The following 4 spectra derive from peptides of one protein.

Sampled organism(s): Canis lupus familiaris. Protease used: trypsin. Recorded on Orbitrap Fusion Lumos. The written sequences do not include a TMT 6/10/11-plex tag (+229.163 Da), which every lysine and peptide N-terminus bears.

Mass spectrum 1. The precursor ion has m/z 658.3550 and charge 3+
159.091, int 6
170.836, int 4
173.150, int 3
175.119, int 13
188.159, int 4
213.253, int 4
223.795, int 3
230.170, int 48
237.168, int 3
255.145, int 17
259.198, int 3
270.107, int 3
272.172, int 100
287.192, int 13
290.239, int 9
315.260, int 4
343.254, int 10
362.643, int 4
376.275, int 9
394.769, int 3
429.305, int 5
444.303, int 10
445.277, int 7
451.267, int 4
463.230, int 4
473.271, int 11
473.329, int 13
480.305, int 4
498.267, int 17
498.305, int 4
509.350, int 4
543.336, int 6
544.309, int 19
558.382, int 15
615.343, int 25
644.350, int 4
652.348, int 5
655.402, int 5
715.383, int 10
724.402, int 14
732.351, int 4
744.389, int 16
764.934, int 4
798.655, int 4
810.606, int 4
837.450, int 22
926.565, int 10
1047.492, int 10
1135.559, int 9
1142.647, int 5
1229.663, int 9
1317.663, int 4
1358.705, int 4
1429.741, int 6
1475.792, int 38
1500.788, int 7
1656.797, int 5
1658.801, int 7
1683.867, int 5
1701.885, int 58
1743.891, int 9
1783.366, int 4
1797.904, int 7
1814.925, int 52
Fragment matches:
ion	m/z
y1	175.119
y2	272.172
y4	498.267
y6	926.565
y8	1142.647
y9	1229.663
y10	1358.705
y11	1429.741
y11(2+)	715.383
y12	1500.788
b1	287.192
b2	473.271
b3	544.309
b4	615.343
b5	744.389
b8	1047.492
b10	1475.792
b12	1701.885
y2-NH3	255.145
b12-H2O	1683.867
a1	259.198
a2	445.277
parent-H2O(3+)	652.348
int. AK	429.305
int. EAKP	655.402
imm(W)	159.091
whole tag	230.170
Matches:
  GWAAESSEAKPEPR [99%]

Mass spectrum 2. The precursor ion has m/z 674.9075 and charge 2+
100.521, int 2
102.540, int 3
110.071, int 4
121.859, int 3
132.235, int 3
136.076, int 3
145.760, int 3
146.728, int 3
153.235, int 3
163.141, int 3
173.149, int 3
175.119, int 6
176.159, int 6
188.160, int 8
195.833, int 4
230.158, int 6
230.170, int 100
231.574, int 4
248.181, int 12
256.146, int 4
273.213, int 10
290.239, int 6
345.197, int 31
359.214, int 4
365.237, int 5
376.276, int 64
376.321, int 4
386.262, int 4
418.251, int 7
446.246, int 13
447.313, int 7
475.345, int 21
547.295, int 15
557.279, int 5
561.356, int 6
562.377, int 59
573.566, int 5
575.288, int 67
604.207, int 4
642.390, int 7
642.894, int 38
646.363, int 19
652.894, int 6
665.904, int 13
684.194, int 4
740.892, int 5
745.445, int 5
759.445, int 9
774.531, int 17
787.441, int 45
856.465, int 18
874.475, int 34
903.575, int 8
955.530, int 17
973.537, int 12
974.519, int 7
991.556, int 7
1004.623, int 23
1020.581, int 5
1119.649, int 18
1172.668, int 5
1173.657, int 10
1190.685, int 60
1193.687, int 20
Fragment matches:
ion	m/z
y1	376.276
y2	475.345
y3	562.377
y5	774.531
y6	903.575
y7	1004.623
b1	345.197
b2	446.246
b3	575.288
b5	787.441
b6	874.475
b7	973.537
b3-H2O	557.279
b6-H2O	856.465
b7-H2O	955.530
a2	418.251
a3	547.295
a5	759.445
parent-H2O(2+)	665.904
whole tag	230.170
Matches:
  DTEVISVK [99%]

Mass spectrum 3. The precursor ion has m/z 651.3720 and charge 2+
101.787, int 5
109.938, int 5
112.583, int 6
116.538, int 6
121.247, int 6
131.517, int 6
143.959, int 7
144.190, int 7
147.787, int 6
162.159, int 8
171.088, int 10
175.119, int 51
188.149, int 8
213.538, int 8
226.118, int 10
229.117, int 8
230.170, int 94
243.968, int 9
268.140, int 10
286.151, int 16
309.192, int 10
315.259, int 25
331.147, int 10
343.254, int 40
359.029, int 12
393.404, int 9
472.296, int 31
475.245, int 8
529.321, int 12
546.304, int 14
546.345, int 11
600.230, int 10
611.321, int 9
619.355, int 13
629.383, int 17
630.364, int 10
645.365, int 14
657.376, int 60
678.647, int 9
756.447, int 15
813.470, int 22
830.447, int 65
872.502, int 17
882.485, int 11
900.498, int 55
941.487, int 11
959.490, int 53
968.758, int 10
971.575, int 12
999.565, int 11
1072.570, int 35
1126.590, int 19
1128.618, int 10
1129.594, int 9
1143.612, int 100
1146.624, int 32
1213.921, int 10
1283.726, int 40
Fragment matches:
ion	m/z
y1	175.119
y5	546.304
y6	645.365
y8	830.447
y9	959.490
b1	343.254
b2	472.296
b3	529.321
b4	657.376
b5	756.447
b6	813.470
b7	900.498
b8	999.565
y2-NH3	286.151
y9-H2O	941.487
b7-H2O	882.485
a1	315.259
a4	629.383
a7	872.502
a8	971.575
whole tag	230.170
Matches:
  LEGQVGSVQR [99%]

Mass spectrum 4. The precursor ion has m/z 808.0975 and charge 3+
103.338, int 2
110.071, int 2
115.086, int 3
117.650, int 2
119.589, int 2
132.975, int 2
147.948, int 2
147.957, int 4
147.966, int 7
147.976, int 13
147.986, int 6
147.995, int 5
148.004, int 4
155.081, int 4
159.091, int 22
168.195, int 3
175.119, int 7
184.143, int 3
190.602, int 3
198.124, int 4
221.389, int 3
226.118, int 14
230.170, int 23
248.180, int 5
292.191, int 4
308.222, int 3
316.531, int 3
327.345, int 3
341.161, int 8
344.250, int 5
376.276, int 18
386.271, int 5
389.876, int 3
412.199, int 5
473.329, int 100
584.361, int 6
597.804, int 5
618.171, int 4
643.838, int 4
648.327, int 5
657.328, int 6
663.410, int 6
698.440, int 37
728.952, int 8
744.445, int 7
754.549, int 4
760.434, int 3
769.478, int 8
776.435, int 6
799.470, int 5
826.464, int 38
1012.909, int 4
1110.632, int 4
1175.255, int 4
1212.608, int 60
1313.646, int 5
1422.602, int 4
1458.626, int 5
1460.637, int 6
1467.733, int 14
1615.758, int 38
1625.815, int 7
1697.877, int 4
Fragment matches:
ion	m/z
y1	376.276
y2	473.329
y4	698.440
y5	769.478
b1	386.271
b5	826.464
b9	1212.608
b10	1313.646
b10(2+)	657.328
b12	1467.733
b9-H2O(2+)	597.804
b10-H2O(2+)	648.327
int. PG	155.081
int. PQ-CO	198.124
int. PQ	226.118
int. PGW	341.161
int. PGWA	412.199
imm(W)	159.091
whole tag	230.170
Matches:
  RPEVDSPSDTPGWAPQPK [99%]

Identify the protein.
KIAA1671 (KIAA1671, A0A8C0PZH8).